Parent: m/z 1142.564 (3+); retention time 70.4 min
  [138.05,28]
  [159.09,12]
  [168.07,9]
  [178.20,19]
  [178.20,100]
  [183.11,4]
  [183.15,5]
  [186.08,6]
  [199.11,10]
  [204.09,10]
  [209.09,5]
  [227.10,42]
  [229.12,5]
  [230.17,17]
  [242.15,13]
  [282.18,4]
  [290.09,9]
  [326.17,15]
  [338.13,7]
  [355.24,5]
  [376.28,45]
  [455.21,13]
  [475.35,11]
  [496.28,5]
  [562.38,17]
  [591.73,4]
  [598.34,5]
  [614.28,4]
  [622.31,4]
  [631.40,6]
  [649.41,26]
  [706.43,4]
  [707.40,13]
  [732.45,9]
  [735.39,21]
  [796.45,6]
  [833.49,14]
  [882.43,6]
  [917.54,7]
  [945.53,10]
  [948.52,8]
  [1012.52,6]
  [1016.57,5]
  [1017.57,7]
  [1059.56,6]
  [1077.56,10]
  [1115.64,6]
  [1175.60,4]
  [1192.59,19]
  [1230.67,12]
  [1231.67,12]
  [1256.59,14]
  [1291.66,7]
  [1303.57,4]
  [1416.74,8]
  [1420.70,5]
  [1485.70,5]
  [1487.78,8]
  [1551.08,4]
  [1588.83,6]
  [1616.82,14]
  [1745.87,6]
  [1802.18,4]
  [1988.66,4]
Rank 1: IQLWGHPIAVDWAEPEVEVDEDTM(ox)SSVK(tmt), high
Modifications: oxidation on M24 and a TMT 6/10/11-plex tag on K28; Molecular formula: C150[13C]4H234N35[15N]O50S; Matched intensity: 57%; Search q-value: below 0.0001; Protein match: APOBEC1 complementation factor (A1cf, Q5YD48); Residues: 204-231; Order not shown by the fragments: I1-Q2, W4-G5, P7-I8, P15-V19, D20-E21, D22-T23
Peak labels:
mz,ion
159.09,immonium W
230.17,cleaved tag
242.15,b2
282.18,int. PIA
326.17,int. PEV
355.24,b3
376.28,y1
455.21,int. EPEV
475.35,y2
496.28,int. PIAVD
562.38,y3
598.34,b5
631.40,y4-18
649.41,y4
707.40,a6
732.45,y5-64
735.39,b6
796.45,y5
833.49,y6-64
917.54,a8
945.53,b8
948.52,y7-64
1012.52,y7
1016.57,b9
1077.56,y8-64
1115.64,b10
1192.59,y9-64
1230.67,b11
1231.67,b11 13C
1256.59,y9
1291.66,y10-64
1416.74,b12
1420.70,y11-64
1487.78,b13
1588.83,a14
1616.82,b14
1745.87,y14-64

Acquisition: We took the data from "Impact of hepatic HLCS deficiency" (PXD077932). The sample was taken from Mus musculus. Sample details: run type: fraction series; material: liver; genotype: Hlcs floxed; time: 24 h fasted; tmt mix: eGFP-injected control and iCre-injected Hlcs liver knockout; fraction: 15. The enzyme used for digestion was trypsin. Instrument and fragmentation method: Orbitrap Fusion Lumos, HCD.